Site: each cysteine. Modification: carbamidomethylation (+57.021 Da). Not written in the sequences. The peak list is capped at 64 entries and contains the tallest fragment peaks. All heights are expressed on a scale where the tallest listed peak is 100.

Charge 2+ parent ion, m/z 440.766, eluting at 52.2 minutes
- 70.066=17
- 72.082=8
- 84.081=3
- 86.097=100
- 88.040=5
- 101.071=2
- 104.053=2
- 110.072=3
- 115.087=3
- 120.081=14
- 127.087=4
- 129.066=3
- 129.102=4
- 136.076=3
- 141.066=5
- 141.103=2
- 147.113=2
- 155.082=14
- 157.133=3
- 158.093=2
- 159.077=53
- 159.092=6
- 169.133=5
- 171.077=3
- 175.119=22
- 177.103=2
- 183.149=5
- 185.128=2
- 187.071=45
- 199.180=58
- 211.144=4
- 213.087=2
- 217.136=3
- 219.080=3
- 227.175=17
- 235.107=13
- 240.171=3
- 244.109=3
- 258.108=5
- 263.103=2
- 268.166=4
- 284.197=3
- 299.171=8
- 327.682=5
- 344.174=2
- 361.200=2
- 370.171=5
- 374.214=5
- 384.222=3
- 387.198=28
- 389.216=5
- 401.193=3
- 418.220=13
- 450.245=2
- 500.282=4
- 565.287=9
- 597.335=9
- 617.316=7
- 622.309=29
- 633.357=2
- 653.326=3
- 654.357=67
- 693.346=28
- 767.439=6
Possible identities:
1) LLGPIPDR 99%
PTMs: none; Chemical formula: C40H69N11O11; Monoisotopic mass: 879.5178 Da; Matched intensity: 55%; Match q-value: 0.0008; Protein: Peptide methionine sulfoxide reductase MsrA (msrA, A0ABX6EIH1); Protein positions: 12-19
Peak assignments:
mz,ion
86.097,immonium L/I
654.357,y(6)
199.180,a(2)
387.198,y(3)
175.119,y(1)
227.175,b(2)
70.066,immonium P
155.082,int GP
597.335,y(5)
299.171,y(5)²⁺
767.439,y(7)
88.040,immonium D
183.149,int PI-CO
370.171,y(3)-NH3
327.682,y(6)²⁺
127.087,int GP-CO
500.282,y(4)
268.166,int LGP
211.144,int PI
284.197,b(3)
384.222,y(7)²⁺
213.087,int PD
158.093,y(1)-NH3

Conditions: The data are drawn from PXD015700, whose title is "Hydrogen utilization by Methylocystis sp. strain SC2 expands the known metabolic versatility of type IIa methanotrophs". The origin of the sample is Methylocystis hydrogenophila. Sample details: strain: SC2; material: cells. The peptides result from digestion with trypsin. Spectra from Q Exactive.